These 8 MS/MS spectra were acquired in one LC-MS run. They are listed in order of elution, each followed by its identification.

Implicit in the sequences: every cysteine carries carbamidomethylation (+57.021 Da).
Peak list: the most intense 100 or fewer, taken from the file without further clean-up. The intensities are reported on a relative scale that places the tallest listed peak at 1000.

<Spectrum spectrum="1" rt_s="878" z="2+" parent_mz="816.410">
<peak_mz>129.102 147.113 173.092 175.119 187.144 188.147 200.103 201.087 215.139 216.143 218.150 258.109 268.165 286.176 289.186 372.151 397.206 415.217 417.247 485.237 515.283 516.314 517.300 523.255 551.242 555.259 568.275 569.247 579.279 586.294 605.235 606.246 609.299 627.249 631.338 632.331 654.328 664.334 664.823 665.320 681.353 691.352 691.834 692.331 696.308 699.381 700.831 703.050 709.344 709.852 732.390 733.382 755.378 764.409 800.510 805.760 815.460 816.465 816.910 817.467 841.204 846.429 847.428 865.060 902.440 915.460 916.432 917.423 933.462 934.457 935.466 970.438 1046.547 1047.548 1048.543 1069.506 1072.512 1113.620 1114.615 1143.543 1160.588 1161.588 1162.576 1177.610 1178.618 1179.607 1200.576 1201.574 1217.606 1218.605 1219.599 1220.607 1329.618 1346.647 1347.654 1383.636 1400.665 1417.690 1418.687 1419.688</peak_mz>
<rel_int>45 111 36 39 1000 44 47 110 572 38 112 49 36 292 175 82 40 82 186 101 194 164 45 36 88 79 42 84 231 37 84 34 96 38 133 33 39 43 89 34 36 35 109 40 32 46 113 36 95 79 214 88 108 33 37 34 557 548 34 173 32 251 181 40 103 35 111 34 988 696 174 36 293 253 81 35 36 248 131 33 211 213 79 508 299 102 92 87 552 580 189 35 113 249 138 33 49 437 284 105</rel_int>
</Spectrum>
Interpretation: TIAQ[+0.9840]GNLSNTDVQAAK [strong, 90%]
Calculated monoisotopic mass: 1630.8162 Da
Protein: Cytochrome b-c1 complex subunit 2, mitochondrial (UQCRC2, P22695)
Position in protein: 360-375
Fragment assignments: 129.102 -> y1-H2O | 147.113 -> y1 | 173.092 -> int(AQ[+0.9840]-CO) | 187.144 -> a2 | 188.147 -> a2 iso1 | 200.103 -> int(QA) | 201.087 -> int(AQ[+0.9840]) | 215.139 -> b2 | 216.143 -> b2 iso1 | 218.150 -> y2 | 258.109 -> int(AQ[+0.9840]G) | 268.165 -> b3-H2O | 286.176 -> b3 | 289.186 -> y3 | 372.151 -> int(AQ[+0.9840]GN) | 397.206 -> b4-H2O | 415.217 -> b4 | 417.247 -> y4 | 516.314 -> y5 | 568.275 -> b6-H2O | 631.338 -> y6 | 664.823 -> y13-H2O++ | 665.320 -> y13-H2O++ iso1 | 681.353 -> b7-H2O | 700.831 -> y14-NH3++ | 709.344 -> y14++ | 709.852 -> y14++ iso1 | 732.390 -> y7 | 846.429 -> y8 | 847.428 -> y8 iso1 | 915.460 -> y9-H2O | 916.432 -> y9-NH3 | 933.462 -> y9 | 1046.547 -> y10 | 1047.548 -> y10 iso1 | 1048.543 -> y10 iso2 | 1160.588 -> y11 | 1161.588 -> y11 iso1 | 1200.576 -> y12-NH3 | 1201.574 -> y12-NH3 iso1 | 1217.606 -> y12 | 1218.605 -> y12 iso1 | 1219.599 -> y12 iso2 | 1220.607 -> y12 iso3 | 1329.618 -> y13-NH3 | 1346.647 -> y13 | 1347.654 -> y13 iso1 | 1400.665 -> y14-NH3 | 1417.690 -> y14 | 1418.687 -> y14 iso1 | 1419.688 -> y14 iso2

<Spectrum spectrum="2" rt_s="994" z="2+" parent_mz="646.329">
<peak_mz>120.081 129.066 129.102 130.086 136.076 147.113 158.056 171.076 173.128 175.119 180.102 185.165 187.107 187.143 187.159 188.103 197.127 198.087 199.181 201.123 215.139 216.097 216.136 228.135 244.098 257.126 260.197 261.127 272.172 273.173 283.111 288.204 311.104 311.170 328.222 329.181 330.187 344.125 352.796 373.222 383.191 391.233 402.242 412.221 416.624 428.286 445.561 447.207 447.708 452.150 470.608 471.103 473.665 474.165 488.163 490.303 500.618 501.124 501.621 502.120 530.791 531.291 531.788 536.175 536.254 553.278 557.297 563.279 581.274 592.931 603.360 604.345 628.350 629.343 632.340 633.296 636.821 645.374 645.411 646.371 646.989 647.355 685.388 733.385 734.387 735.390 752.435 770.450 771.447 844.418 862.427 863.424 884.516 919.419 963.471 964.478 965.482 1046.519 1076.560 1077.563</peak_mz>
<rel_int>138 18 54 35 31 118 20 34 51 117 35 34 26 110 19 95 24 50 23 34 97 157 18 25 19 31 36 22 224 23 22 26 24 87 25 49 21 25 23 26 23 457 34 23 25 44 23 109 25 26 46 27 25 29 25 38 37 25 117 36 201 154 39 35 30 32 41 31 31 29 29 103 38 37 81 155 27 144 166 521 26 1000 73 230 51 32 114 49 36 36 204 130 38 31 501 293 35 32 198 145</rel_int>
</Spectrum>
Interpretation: NTLTQ[+0.9840]TTENLR [very strong, 99%]
Calculated monoisotopic mass: 1290.6416 Da
Protein: Desmoplakin (DSP, P15924)
Position in protein: 1414-1424
Fragment assignments: 175.119 -> y1 | 188.103 -> a2 | 198.087 -> b2-H2O | 216.097 -> b2 | 288.204 -> y2 | 311.170 -> b3-H2O | 329.181 -> b3 | 330.187 -> b3 iso1 | 402.242 -> y3 | 412.221 -> b4-H2O | 632.340 -> y5 | 733.385 -> y6 | 734.387 -> y6 iso1 | 735.390 -> y6 iso2 | 844.418 -> y7-H2O | 862.427 -> y7 | 863.424 -> y7 iso1 | 963.471 -> y8 | 964.478 -> y8 iso1 | 965.482 -> y8 iso2 | 1076.560 -> y9 | 1077.563 -> y9 iso1

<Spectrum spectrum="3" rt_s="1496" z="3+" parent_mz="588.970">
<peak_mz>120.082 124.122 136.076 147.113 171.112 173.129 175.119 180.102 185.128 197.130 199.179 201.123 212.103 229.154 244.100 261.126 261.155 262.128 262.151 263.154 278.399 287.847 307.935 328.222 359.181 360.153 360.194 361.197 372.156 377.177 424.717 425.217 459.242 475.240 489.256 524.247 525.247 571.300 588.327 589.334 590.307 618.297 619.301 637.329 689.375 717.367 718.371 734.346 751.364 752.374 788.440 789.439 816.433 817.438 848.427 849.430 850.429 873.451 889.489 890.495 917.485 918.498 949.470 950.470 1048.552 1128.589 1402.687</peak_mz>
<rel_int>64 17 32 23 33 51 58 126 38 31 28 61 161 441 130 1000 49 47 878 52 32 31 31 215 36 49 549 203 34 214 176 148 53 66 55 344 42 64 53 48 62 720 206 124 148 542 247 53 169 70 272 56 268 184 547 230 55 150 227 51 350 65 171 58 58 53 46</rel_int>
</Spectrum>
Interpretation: RGFQEVVTPNIFN[+0.9840]SR [very strong, 99%]
Calculated monoisotopic mass: 1763.8955 Da
Protein: Threonine--tRNA ligase 1, cytoplasmic (TARS1, P26639)
Position in protein: 367-381
Fragment assignments: 120.082 -> immonium F | 173.129 -> int(VT-CO) | 175.119 -> y1 | 201.123 -> int(VT) | 212.103 -> int(PN) | 262.151 -> y2 | 263.154 -> y2 iso1 | 359.181 -> b6++ | 360.153 -> y3-NH3 | 377.177 -> y3 | 424.717 -> y7++ | 425.217 -> y7++ iso1 | 459.242 -> b8++ | 475.240 -> y8++ | 489.256 -> b4 | 524.247 -> y4 | 525.247 -> y4 iso1 | 590.307 -> a5 | 618.297 -> b5 | 619.301 -> b5 iso1 | 637.329 -> y5 | 689.375 -> a6 | 717.367 -> b6 | 718.371 -> b6 iso1 | 734.346 -> y6-NH3 | 751.364 -> y6 | 752.374 -> y6 iso1 | 788.440 -> a7 | 789.439 -> a7 iso1 | 816.433 -> b7 | 817.438 -> b7 iso1 | 848.427 -> y7 | 849.430 -> y7 iso1 | 850.429 -> y7 iso2 | 889.489 -> a8 | 890.495 -> a8 iso1 | 917.485 -> b8 | 949.470 -> y8 | 950.470 -> y8 iso1 | 1048.552 -> y9 | 1128.589 -> b10

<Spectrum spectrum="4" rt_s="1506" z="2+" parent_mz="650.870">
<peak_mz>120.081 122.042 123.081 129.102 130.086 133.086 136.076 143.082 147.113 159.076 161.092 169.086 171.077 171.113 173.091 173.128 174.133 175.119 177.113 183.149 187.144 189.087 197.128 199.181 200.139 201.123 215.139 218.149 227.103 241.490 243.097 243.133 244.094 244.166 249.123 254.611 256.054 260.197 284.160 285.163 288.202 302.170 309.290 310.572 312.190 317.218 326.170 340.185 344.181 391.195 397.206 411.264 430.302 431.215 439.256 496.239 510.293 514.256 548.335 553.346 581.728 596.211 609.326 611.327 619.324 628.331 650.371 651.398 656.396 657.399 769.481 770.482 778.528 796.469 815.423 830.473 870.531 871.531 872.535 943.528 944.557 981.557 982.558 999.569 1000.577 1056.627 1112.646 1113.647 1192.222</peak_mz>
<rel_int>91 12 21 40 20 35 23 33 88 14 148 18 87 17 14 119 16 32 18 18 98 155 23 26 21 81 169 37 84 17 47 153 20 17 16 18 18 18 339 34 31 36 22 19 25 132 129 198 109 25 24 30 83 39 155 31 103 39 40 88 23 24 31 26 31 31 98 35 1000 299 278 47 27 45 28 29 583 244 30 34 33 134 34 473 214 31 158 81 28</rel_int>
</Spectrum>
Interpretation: STLQ[+0.9840]TLPEIVAK [very strong, 99%]
Calculated monoisotopic mass: 1299.7286 Da
Protein: Mitochondrial proton/calcium exchanger protein (LETM1, O95202)
Position in protein: 435-446
Fragment assignments: 129.102 -> y1-H2O | 130.086 -> y1-NH3 | 147.113 -> y1 | 161.092 -> a2 | 171.077 -> b2-H2O | 171.113 -> int(VA) | 187.144 -> int(TL-CO) | 189.087 -> b2 | 197.128 -> int(TL-H2O) | 200.139 -> y2-H2O | 201.123 -> y2-NH3 | 215.139 -> int(TL) | 218.149 -> y2 | 227.103 -> int(PE) | 243.133 -> int(LQ[+0.9840]) | 284.160 -> b3-H2O | 285.163 -> b3-H2O iso1 | 302.170 -> b3 | 312.190 -> int(TLP) | 317.218 -> y3 | 326.170 -> int(TLQ[+0.9840]-H2O) | 340.185 -> int(LPE) | 344.181 -> int(TLQ[+0.9840]) | 430.302 -> y4 | 431.215 -> b4 | 439.256 -> int(PEIV) | 510.293 -> int(PEIVA) | 514.256 -> b5-H2O | 656.396 -> y6 | 657.399 -> y6 iso1 | 769.481 -> y7 | 770.482 -> y7 iso1 | 870.531 -> y8 | 871.531 -> y8 iso1 | 872.535 -> y8 iso2 | 981.557 -> y9-H2O | 982.558 -> y9-H2O iso1 | 999.569 -> y9 | 1000.577 -> y9 iso1 | 1112.646 -> y10 | 1113.647 -> y10 iso1

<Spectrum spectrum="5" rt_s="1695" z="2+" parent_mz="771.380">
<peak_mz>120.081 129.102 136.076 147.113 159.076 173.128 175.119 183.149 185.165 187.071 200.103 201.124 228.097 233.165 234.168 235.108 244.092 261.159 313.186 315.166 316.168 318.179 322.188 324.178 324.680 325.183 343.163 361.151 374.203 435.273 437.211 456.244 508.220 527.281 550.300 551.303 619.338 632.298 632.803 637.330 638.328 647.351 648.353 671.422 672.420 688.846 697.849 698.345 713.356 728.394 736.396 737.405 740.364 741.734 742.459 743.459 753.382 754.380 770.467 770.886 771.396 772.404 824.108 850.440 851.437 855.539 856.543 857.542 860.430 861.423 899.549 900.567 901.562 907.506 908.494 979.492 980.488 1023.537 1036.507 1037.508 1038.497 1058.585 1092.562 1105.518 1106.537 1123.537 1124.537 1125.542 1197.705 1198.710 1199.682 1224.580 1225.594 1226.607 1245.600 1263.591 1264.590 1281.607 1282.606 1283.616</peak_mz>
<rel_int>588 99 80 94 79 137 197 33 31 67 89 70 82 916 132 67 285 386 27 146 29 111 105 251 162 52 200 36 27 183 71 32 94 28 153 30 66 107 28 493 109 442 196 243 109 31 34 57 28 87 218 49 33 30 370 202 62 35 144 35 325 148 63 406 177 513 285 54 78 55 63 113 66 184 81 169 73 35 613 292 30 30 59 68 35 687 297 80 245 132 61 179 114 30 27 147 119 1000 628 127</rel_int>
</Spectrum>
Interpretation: FLGTSGQ[+0.9840]NVSDIFR [very strong, 99%]
Calculated monoisotopic mass: 1540.7522 Da
Protein: DNA polymerase delta subunit 2 (POLD2, P49005)
Position in protein: 341-354
Fragment assignments: 120.081 -> immonium F | 159.076 -> int(GT) | 175.119 -> y1 | 187.071 -> int(GQ[+0.9840]) | 233.165 -> a2 | 234.168 -> a2 iso1 | 244.092 -> int(Q[+0.9840]N) | 261.159 -> b2 | 318.179 -> b3 | 322.188 -> y2 | 343.163 -> int(Q[+0.9840]NV) | 435.273 -> y3 | 550.300 -> y4 | 551.303 -> y4 iso1 | 632.298 -> y12-H2O++ | 632.803 -> y12-H2O++ iso1 | 637.330 -> y5 | 638.328 -> y5 iso1 | 688.846 -> y13-H2O++ | 697.849 -> y13++ | 736.396 -> y6 | 737.405 -> y6 iso1 | 850.440 -> y7 | 851.437 -> y7 iso1 | 979.492 -> y8 | 980.488 -> y8 iso1 | 1036.507 -> y9 | 1037.508 -> y9 iso1 | 1105.518 -> y10-H2O | 1123.537 -> y10 | 1124.537 -> y10 iso1 | 1125.542 -> y10 iso2 | 1224.580 -> y11 | 1263.591 -> y12-H2O | 1264.590 -> y12-H2O iso1 | 1281.607 -> y12 | 1282.606 -> y12 iso1 | 1283.616 -> y12 iso2

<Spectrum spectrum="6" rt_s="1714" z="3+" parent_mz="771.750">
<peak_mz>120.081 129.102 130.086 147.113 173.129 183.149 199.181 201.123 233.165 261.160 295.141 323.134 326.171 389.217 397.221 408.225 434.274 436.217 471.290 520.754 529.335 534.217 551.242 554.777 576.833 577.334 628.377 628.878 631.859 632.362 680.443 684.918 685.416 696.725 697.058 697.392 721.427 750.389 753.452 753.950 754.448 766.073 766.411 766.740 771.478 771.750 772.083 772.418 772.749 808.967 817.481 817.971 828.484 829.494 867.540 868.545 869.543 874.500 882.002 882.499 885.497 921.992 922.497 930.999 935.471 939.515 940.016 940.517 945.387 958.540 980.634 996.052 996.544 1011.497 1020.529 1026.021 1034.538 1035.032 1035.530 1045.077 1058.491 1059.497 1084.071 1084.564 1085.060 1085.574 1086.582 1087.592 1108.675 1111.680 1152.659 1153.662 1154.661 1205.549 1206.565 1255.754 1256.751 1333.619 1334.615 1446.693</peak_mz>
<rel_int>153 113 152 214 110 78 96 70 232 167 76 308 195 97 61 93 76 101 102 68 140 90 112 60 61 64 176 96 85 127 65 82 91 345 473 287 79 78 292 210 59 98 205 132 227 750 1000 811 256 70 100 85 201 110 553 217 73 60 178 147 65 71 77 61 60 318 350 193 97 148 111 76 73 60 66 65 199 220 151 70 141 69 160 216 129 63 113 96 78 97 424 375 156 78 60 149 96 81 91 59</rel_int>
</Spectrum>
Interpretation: [-17.0265]-QNPLDEQHIFQLPVRPTAVK [very strong, 99%]
Calculated monoisotopic mass: 2312.2277 Da
Protein: Protein zwilch homolog (ZWILCH, Q9H900)
Position in protein: 501-520
Fragment assignments: 120.081 -> immonium F | 129.102 -> y1-H2O | 130.086 -> y1-NH3 | 147.113 -> y1 | 201.123 -> y4-NH3++ | 295.141 -> a3 | 323.134 -> b3 | 326.171 -> int(PLD) | 408.225 -> a4 | 434.274 -> y8++ | 436.217 -> b4 | 534.217 -> b5-NH3 | 551.242 -> b5 | 628.377 -> y11++ | 628.878 -> y11++ iso1 | 684.918 -> y12++ | 685.416 -> y12++ iso1 | 696.725 -> y18+++ | 697.058 -> y18+++ iso1 | 697.392 -> y18+++ iso2 | 753.452 -> y13++ | 753.950 -> y13++ iso1 | 754.448 -> y13++ iso2 | 766.073 -> precursor-NH3+++ | 766.411 -> precursor-NH3+++ iso1 | 766.740 -> precursor-NH3+++ iso2 | 771.750 -> precursor+++ | 772.083 -> precursor+++ iso1 | 772.418 -> precursor+++ iso2 | 772.749 -> precursor+++ iso3 | 808.967 -> y14-NH3++ | 817.481 -> y14++ | 867.540 -> y8 | 868.545 -> y8 iso1 | 869.543 -> y8 iso2 | 882.002 -> y15++ | 882.499 -> y15++ iso1 | 930.999 -> y16-NH3++ | 939.515 -> y16++ | 940.016 -> y16++ iso1 | 940.517 -> y16++ iso2 | 945.387 -> b8 | 980.634 -> y9 | 996.052 -> y17++ | 1026.021 -> b18-NH3++ | 1034.538 -> b18++ | 1035.032 -> b18++ iso1 | 1035.530 -> b18++ iso2 | 1058.491 -> b9 | 1059.497 -> b9 iso1 | 1084.071 -> b19++ | 1084.564 -> b19++ iso1 | 1085.060 -> b19++ iso2 | 1108.675 -> y10 | 1205.549 -> b10 | 1255.754 -> y11 | 1256.751 -> y11 iso1 | 1333.619 -> b11 | 1334.615 -> b11 iso1 | 1446.693 -> b12
Looks chimeric with: FIQPNIGELPTALK [z=2] - 261.160 -> b2 | 389.217 -> b3 | 529.335 -> y5 | 828.484 -> y8 | 1152.659 -> y11

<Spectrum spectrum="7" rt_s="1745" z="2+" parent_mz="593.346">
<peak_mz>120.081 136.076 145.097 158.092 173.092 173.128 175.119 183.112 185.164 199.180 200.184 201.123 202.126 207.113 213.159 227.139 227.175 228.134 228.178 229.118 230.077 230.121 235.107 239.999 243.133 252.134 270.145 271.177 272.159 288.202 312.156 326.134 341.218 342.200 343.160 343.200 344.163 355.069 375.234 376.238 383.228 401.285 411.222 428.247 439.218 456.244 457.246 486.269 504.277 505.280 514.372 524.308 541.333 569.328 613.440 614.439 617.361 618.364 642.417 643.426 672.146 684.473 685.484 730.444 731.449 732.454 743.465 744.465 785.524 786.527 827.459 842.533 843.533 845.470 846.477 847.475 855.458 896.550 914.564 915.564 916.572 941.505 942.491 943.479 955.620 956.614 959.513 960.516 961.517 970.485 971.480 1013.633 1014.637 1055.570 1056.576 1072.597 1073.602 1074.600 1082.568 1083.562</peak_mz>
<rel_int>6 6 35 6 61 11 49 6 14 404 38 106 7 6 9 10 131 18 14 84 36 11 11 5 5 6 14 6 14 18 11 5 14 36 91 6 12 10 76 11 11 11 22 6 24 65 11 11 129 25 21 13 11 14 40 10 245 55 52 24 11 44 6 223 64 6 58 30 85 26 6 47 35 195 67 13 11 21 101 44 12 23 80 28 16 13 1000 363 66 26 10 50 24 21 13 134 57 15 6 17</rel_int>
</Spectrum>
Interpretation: IINDLLQ[+0.9840]SLR [very strong, 99%]
Calculated monoisotopic mass: 1184.6765 Da
Protein: Far upstream element-binding protein 2 (KHSRP, Q92945)
Position in protein: 385-394
Fragment assignments: 158.092 -> y1-NH3 | 173.128 -> int(SL-CO) | 175.119 -> y1 | 183.112 -> int(SL-H2O) | 199.180 -> a2 | 200.184 -> a2 iso1 | 201.123 -> int(SL) | 202.126 -> int(SL) iso1 | 227.175 -> b2 | 228.134 -> int(IN) | 228.178 -> b2 iso1 | 229.118 -> int(DL) | 230.077 -> int(ND) | 230.121 -> int(DL) iso1 | 243.133 -> int(LQ[+0.9840]) | 271.177 -> y2-NH3 | 288.202 -> y2 | 341.218 -> b3 | 342.200 -> int(DLL) | 343.160 -> int(IND) | 344.163 -> int(IND) iso1 | 375.234 -> y3 | 376.238 -> y3 iso1 | 428.247 -> a4 | 439.218 -> b4-NH3 | 456.244 -> b4 | 457.246 -> b4 iso1 | 486.269 -> y4-H2O | 504.277 -> y4 | 505.280 -> y4 iso1 | 541.333 -> a5 | 569.328 -> b5 | 617.361 -> y5 | 618.364 -> y5 iso1 | 730.444 -> y6 | 731.449 -> y6 iso1 | 732.454 -> y6 iso2 | 827.459 -> y7-H2O | 845.470 -> y7 | 846.477 -> y7 iso1 | 847.475 -> y7 iso2 | 941.505 -> y8-H2O | 942.491 -> y8-NH3 | 959.513 -> y8 | 960.516 -> y8 iso1 | 961.517 -> y8 iso2 | 1055.570 -> y9-NH3 | 1056.576 -> y9-NH3 iso1 | 1072.597 -> y9 | 1073.602 -> y9 iso1 | 1074.600 -> y9 iso2

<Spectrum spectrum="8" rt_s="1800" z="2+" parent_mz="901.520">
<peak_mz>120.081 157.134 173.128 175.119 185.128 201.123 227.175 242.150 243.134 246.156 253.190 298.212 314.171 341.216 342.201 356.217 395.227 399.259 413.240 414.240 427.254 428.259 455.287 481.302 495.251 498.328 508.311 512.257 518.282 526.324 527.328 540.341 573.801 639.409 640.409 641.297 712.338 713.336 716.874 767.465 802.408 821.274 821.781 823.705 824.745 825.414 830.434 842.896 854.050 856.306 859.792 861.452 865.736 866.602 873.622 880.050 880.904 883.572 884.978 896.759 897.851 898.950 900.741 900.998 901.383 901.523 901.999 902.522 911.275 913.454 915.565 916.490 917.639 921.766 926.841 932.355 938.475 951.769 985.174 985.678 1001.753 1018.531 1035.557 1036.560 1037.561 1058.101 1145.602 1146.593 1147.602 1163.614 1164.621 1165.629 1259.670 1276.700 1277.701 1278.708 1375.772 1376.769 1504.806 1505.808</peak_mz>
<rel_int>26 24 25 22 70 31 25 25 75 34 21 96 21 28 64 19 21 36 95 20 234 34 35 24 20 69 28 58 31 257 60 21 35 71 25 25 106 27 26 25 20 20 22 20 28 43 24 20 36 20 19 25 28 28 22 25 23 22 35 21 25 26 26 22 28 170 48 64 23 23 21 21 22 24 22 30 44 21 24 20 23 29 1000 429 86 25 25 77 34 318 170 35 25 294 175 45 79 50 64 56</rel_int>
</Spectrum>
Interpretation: ALIEVLQPLIAEHQ[+0.9840]AR [strong, 90%]
Calculated monoisotopic mass: 1801.0098 Da
Protein: Tryptophan--tRNA ligase, cytoplasmic (WARS1, P23381)
Position in protein: 433-448
Fragment assignments: 157.134 -> a2 | 175.119 -> y1 | 185.128 -> b2 | 227.175 -> int(LI) | 242.150 -> int(LQ) | 243.134 -> int(IE) | 246.156 -> y2 | 298.212 -> b3 | 314.171 -> int(IAE) | 341.216 -> int(VLQ) | 342.201 -> int(IEV) | 356.217 -> int(LIE) | 399.259 -> a4 | 427.254 -> b4 | 428.259 -> b4 iso1 | 455.287 -> int(LIEV) | 498.328 -> a5 | 508.311 -> b5-H2O | 512.257 -> y4 | 518.282 -> y9++ | 526.324 -> b5 | 527.328 -> b5 iso1 | 573.801 -> y10-NH3++ | 639.409 -> b6 | 640.409 -> b6 iso1 | 641.297 -> y5 | 712.338 -> y6 | 713.336 -> y6 iso1 | 767.465 -> b7 | 825.414 -> y7 | 1018.531 -> y9-NH3 | 1035.557 -> y9 | 1036.560 -> y9 iso1 | 1037.561 -> y9 iso2 | 1145.602 -> y10-H2O | 1146.593 -> y10-NH3 | 1147.602 -> y10-NH3 iso1 | 1163.614 -> y10 | 1164.621 -> y10 iso1 | 1165.629 -> y10 iso2 | 1259.670 -> y11-NH3 | 1276.700 -> y11 | 1277.701 -> y11 iso1 | 1278.708 -> y11 iso2 | 1375.772 -> y12 | 1376.769 -> y12 iso1 | 1504.806 -> y13 | 1505.808 -> y13 iso1

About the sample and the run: Species sampled: Homo sapiens. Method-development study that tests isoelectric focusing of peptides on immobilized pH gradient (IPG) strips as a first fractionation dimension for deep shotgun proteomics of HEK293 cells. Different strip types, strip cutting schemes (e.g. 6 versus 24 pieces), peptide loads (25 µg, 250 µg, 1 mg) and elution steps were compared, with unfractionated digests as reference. Sample conditions: run type: fraction series; strain: HEK293; material: cells; fraction: 13. Digestion enzyme: trypsin. The spectra were recorded with HCD fragmentation.